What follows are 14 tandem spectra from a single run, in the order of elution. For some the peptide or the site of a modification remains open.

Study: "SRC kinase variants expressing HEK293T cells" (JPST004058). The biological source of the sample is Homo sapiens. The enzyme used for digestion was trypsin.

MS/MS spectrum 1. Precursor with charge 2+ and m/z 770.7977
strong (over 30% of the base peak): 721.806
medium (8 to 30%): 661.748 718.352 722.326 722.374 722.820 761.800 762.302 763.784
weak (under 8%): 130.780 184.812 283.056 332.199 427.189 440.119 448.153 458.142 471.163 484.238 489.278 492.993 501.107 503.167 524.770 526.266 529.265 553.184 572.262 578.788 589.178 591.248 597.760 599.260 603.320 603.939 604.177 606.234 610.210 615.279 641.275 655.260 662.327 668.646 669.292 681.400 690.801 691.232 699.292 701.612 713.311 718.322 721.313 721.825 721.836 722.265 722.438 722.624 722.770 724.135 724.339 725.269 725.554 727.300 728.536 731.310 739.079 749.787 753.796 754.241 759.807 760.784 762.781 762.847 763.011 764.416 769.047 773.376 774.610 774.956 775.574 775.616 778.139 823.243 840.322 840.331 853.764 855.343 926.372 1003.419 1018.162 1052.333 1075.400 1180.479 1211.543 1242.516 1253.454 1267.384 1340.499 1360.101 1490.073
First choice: AC(cam)ESAS(ph)HDNQSVR
Match confidence: probable, 95%
Marked peaks:
y4: 489.278
y5: 603.320
y6: 718.352
y10: 1180.479
y11++: 655.260
b4: 448.153
b7: 823.243
b9: 1052.333
b11: 1267.384
y11-H3PO4: 1211.543
b7-H3PO4: 725.269
parent-H3PO4++: 721.806
parent-H2O++: 761.800

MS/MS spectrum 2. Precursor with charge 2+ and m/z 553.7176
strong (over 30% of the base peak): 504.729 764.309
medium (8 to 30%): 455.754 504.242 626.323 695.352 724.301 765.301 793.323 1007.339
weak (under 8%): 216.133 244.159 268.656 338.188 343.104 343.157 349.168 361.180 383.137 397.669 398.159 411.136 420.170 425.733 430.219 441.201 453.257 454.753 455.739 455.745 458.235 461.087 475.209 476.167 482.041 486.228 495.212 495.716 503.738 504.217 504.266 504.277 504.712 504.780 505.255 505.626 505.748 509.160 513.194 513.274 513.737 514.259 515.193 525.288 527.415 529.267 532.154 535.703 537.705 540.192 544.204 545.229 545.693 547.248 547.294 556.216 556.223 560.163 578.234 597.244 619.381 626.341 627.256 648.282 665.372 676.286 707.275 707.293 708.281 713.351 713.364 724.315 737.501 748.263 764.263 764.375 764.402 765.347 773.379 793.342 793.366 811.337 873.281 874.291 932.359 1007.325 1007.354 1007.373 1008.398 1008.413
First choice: S(ph)KSPAS(ph)VDR
Match confidence: possible, 55%
Next best: SKS(ph)PAS(ph)VDR [possible, 45%]
These differ only in where the modification sits.
Marked peaks, assuming the first:
y4: 556.216
y5: 627.256
y6: 724.301
y7: 811.337
b3: 383.137
y4-H3PO4: 458.235
y5-H3PO4: 529.267
y6-H3PO4: 626.323
y6-NH3: 707.275
y7-H3PO4: 713.364
y7-H2O: 793.323
b5-H3PO4: 453.257
parent-H3PO4++: 504.729

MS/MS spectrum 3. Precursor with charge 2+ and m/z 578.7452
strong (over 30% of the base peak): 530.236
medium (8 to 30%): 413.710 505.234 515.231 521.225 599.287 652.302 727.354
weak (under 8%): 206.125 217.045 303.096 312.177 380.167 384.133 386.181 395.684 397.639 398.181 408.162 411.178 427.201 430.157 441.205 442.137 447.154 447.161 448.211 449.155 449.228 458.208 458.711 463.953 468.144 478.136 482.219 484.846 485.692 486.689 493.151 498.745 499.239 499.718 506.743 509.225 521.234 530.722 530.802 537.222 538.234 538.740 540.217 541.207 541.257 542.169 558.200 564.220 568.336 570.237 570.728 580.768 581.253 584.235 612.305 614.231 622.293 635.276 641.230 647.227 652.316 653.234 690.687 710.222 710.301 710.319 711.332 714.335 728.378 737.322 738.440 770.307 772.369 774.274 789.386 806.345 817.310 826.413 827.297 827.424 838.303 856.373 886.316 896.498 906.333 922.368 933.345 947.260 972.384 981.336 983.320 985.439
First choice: YS(ph)VQTADHR
Match confidence: possible, 55%
Next best: Y(ph)SVQTADHR [possible, 45%]
These differ only in where the modification sits.
Marked peaks, assuming the first:
y2: 312.177
y3: 427.201
y5: 599.287
y6: 727.354
y7: 826.413
y7++: 413.710
b4: 558.200
y6-NH3: 710.319
b5-H2O: 641.230
b7-H2O: 827.297

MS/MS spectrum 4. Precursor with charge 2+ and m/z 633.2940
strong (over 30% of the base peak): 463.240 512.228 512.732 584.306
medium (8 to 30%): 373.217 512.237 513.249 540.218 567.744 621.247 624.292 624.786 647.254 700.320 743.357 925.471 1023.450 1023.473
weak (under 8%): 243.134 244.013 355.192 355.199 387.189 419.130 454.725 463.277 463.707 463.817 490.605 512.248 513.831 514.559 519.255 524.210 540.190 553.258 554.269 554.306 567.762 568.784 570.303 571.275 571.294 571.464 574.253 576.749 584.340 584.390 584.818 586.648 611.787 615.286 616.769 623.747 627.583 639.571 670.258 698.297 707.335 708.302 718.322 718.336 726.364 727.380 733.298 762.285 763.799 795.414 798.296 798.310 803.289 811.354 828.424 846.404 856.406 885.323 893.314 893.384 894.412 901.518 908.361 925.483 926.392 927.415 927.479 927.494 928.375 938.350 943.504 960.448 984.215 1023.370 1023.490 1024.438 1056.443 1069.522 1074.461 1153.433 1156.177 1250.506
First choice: LEPKEES(ph)PTR
Match confidence: confident, 99%
Marked peaks:
y3: 373.217
y4: 540.218
y6: 798.296
y7: 926.392
y7++: 463.707
y8: 1023.450
y8++: 512.228
y9++: 576.749
b2: 243.134
b6: 726.364
y5-H3PO4: 571.275
y6-H3PO4: 700.320
y7-H3PO4: 828.424
y8-H3PO4: 925.471
y8-H3PO4++: 463.240
y9-H2O++: 567.744
parent-H3PO4++: 584.306
parent-H2O++: 624.292
parent-NH3++: 624.786
int EPK: 355.199
int KEE: 387.189
y8++ 13C: 512.732

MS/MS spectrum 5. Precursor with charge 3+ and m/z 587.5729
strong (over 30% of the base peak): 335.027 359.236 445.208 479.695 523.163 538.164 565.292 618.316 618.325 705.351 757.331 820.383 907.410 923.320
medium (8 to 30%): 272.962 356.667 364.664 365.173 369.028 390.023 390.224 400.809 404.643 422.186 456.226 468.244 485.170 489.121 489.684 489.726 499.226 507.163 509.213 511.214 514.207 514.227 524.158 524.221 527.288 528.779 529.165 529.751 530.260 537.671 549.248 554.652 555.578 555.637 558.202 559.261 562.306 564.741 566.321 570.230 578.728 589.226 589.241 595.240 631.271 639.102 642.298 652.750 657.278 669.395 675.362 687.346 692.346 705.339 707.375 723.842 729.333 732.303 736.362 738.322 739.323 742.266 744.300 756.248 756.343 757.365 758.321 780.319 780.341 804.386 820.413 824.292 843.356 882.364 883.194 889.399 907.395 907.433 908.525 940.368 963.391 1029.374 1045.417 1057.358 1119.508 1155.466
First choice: DSGRGDS(ph)VSDSGSDALR
Match confidence: possible, 45%
Next best: DS(ph)GRGDSVSDSGSDALR [possible, 40%]
These differ only in where the modification sits.
Marked peaks, assuming the first:
y3: 359.236
y6: 618.325
y7: 705.351
y8: 820.383
y9: 907.410
y7-H2O: 687.346
y9-H2O: 889.399
y9-H2O++: 445.208
y11-H2O: 1155.466
y11-NH3++: 578.728
b6-H2O: 570.230
b9-H3PO4: 843.356
b9-H2O: 923.320
b9-H3PO4++: 422.186
b10-H3PO4++: 479.695
b11-H3PO4: 1045.417
b13-H3PO4++: 595.240
b14-H3PO4++: 652.750

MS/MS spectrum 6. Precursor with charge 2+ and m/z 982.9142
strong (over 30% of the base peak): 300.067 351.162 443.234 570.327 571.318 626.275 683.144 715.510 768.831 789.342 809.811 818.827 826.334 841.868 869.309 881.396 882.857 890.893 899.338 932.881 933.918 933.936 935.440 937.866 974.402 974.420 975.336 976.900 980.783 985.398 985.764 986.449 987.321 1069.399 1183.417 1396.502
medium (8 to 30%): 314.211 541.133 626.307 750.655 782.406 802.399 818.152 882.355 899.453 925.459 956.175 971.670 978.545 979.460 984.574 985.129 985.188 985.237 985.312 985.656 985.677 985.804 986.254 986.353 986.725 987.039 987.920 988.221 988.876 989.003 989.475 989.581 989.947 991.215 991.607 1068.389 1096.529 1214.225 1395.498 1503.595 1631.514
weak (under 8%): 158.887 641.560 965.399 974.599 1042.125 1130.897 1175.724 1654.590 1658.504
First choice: ALEQKPDDAQY(ph)YC(cam)QR
Match confidence: likely, 80%
Next best: ALEQKPDDAQYY(ph)C(cam)QR [unlikely, 10%]
These differ only in where the modification sits.
Marked peaks, assuming the first:
y4: 626.275
y5: 869.309
y7: 1068.389
y8: 1183.417
y10: 1395.498
y12++: 826.334
b5: 570.327
b7: 782.406
b10: 1096.529
y13-NH3++: 882.355
parent-H3PO4++: 933.918
parent-NH3++: 974.402
y13-NH3++ 13C: 882.857

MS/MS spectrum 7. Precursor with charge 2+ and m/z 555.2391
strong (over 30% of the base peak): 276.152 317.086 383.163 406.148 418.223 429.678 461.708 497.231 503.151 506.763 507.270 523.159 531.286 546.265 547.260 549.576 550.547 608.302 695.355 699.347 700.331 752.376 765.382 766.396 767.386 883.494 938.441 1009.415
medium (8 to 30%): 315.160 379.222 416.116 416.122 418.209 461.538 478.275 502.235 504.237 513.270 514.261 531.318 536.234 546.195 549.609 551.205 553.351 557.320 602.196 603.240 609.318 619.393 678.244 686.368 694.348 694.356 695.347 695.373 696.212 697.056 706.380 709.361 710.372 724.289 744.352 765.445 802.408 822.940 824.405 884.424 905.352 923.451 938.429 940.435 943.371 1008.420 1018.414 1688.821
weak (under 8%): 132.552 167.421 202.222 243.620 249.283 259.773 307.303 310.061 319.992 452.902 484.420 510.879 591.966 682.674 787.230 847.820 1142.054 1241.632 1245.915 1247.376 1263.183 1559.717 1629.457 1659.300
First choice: TY(ph)AYLENR
Match confidence: probable, 90%
Marked peaks:
y3: 418.209
y4: 531.286
y5: 694.356
y6: 765.382
y7: 1008.420
b3: 416.122
y4-H2O: 513.270
y4-NH3: 514.261
a2: 317.086

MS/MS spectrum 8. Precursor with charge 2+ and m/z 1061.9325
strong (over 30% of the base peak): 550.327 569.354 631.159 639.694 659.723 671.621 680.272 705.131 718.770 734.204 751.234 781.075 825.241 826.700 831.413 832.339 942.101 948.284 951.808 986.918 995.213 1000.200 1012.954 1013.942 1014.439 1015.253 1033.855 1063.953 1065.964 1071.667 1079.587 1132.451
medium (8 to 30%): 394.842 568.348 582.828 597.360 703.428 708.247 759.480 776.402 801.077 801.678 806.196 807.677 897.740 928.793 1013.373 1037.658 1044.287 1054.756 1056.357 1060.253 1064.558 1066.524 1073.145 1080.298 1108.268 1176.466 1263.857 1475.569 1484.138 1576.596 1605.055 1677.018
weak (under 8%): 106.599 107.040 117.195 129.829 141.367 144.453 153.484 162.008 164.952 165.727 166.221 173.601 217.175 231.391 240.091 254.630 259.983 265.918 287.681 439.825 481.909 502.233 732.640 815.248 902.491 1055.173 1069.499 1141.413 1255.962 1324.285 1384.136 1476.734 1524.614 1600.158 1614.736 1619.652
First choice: FQGEY(ph)GS(ph)DPEERPPNLK
Match confidence: possible, 60%
Marked peaks:
y5: 568.348
y9: 1079.587
b8: 1044.287
parent-H3PO4++: 1012.954

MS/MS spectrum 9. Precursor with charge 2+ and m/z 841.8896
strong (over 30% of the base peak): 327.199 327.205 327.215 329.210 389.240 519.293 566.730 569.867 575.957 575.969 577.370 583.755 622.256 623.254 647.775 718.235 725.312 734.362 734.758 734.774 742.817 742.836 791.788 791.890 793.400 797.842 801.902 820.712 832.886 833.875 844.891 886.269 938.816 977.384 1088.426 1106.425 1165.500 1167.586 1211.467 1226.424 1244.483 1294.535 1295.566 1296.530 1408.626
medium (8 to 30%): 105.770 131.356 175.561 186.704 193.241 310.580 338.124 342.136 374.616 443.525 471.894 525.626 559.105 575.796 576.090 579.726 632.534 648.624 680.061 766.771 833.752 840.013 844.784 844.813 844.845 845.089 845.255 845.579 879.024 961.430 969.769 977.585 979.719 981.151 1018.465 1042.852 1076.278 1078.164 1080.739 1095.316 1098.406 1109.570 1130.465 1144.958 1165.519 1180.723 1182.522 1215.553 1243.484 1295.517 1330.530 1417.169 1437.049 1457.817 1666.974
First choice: VVQLHEY(ph)SEELEK
Match confidence: confident, 99%
Marked peaks:
y3: 389.240
y6: 734.362
y7: 977.384
y8: 1106.425
y9: 1243.484
y9++: 622.256
y11++: 742.817
b3: 327.205
b9: 1165.500
b10: 1294.535
b10++: 647.775
y8-H2O: 1088.426
parent-H2O++: 832.886

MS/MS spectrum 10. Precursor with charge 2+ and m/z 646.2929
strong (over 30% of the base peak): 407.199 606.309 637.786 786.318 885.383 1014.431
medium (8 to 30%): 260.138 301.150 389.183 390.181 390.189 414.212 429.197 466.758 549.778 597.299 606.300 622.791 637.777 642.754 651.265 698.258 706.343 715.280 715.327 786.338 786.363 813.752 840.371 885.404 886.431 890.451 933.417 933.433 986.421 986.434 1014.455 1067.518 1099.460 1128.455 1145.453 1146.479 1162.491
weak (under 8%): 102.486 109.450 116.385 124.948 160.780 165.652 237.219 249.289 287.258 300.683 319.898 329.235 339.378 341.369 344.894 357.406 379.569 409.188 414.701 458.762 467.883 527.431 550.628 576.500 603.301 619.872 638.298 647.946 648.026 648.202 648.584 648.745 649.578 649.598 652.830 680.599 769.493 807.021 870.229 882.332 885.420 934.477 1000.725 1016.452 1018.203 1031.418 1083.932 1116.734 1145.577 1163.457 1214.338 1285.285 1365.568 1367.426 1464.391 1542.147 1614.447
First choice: RSDLY(ph)AVEMK
Match confidence: confident, 98%
Marked peaks:
y3: 407.199
y7: 933.417
b5: 715.280
b6: 786.318
b7: 885.383
b8: 1014.431
b9: 1145.453
y3-H2O: 389.183
y8-NH3: 1031.418
b5-NH3: 698.258
b9-NH3: 1128.455
a8: 986.434
parent-H3PO4++: 597.299
parent-NH3++: 637.777

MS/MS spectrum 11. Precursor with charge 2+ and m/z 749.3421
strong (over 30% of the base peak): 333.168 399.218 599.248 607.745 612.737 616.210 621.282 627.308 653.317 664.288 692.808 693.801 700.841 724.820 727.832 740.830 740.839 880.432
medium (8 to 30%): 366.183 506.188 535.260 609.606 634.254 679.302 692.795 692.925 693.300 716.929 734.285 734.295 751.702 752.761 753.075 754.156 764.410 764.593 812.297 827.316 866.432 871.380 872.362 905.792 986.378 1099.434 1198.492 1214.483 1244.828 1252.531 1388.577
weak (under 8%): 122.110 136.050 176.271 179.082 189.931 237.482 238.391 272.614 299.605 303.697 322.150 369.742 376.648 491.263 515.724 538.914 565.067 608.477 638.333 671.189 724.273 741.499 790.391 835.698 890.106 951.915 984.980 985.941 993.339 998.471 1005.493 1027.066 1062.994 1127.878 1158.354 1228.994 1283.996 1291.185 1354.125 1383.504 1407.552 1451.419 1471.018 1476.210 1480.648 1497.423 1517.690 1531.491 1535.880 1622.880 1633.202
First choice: IGIDIDHTQSY(ph)R
Match confidence: confident, 98%
Marked peaks:
y5: 734.285
y7: 986.378
y9: 1214.483
y9++: 607.745
y10++: 664.288
y11++: 692.795
b4: 399.218
y4-NH3: 616.210
parent-NH3++: 740.830
y11++ 13C: 693.300
y11++ 13C2: 693.801

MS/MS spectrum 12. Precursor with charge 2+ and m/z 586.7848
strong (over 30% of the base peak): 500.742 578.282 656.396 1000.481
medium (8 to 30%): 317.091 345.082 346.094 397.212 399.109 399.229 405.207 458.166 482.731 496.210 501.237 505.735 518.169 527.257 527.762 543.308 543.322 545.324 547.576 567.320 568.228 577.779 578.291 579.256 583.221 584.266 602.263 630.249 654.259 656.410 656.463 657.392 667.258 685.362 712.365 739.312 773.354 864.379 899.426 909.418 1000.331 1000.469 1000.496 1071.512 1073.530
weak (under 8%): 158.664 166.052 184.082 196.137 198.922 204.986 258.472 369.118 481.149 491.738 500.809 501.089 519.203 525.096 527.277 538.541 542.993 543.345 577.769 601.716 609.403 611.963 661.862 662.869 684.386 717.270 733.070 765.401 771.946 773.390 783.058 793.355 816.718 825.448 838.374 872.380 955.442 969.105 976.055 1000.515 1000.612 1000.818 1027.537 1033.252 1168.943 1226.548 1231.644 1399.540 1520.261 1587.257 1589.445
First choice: TATY(ph)LPEVAK
Match confidence: confident, 99%
Marked peaks:
y5: 543.308
y6: 656.396
y7: 899.426
y8: 1000.481
y8++: 500.742
y9: 1071.512
b5: 630.249
y8-H2O++: 491.738
y9-H2O++: 527.257
parent-H2O++: 577.779
parent-NH3++: 578.282
int TY(ph)L: 458.166
y9-H2O++ 13C: 527.762

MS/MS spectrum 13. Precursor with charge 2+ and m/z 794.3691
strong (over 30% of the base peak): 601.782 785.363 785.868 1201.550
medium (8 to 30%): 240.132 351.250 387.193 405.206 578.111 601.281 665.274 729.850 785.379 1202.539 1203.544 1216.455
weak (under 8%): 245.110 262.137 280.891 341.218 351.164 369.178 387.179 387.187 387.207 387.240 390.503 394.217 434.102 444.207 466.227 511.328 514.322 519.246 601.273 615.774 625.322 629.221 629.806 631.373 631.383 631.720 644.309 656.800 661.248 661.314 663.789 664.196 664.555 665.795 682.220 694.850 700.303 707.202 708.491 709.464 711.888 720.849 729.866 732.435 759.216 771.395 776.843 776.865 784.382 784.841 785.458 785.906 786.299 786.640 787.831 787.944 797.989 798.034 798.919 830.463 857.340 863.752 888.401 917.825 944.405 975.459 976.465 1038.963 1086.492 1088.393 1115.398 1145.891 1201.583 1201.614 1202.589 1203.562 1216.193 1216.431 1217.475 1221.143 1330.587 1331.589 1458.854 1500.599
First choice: EKEPEY(ph)TLLTER
Match confidence: confident, 99%
Marked peaks:
y3: 405.206
y5: 631.373
y6: 732.435
y7: 975.459
y9: 1201.550
y9++: 601.281
y10: 1330.587
y10++: 665.795
y11++: 729.850
b3: 387.187
y3-H2O: 387.193
y8-H2O: 1086.492
y10-H2O++: 656.800
y11-H2O++: 720.849
b2-H2O: 240.132
b3-H2O: 369.178
b4-H2O: 466.227
parent-H2O++: 785.363
parent-NH3++: 785.868

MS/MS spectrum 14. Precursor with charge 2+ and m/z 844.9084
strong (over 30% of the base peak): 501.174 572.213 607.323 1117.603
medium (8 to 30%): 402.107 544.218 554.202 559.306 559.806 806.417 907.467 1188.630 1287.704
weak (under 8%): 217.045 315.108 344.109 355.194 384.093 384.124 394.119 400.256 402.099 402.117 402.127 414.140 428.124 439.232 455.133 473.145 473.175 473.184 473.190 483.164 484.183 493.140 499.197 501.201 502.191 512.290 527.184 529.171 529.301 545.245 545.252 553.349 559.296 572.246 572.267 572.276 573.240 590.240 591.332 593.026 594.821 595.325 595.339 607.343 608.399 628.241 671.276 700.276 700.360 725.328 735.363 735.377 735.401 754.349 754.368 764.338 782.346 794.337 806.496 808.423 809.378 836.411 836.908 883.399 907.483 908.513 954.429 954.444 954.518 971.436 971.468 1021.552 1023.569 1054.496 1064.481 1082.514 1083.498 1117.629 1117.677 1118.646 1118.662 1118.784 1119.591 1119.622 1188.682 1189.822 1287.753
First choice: ASY(ph)VAPLTAQPATYR
Match confidence: confident, 99%
Marked peaks:
y3: 439.232
y5: 607.323
y6: 735.377
y7: 806.417
y8: 907.467
y10: 1117.603
y10++: 559.306
y11: 1188.630
y11++: 594.821
y12: 1287.704
y14++: 809.378
b3: 402.107
b4: 501.174
b5: 572.213
b7: 782.346
b8: 883.399
b9: 954.429
b3-H2O: 384.093
b4-H2O: 483.164
b5-H2O: 554.202
b7-H2O: 764.338
b10-H2O: 1064.481
a4: 473.184
a5: 544.218
int Y(ph)VA: 414.140
y10++ 13C: 559.806
y11++ 13C: 595.325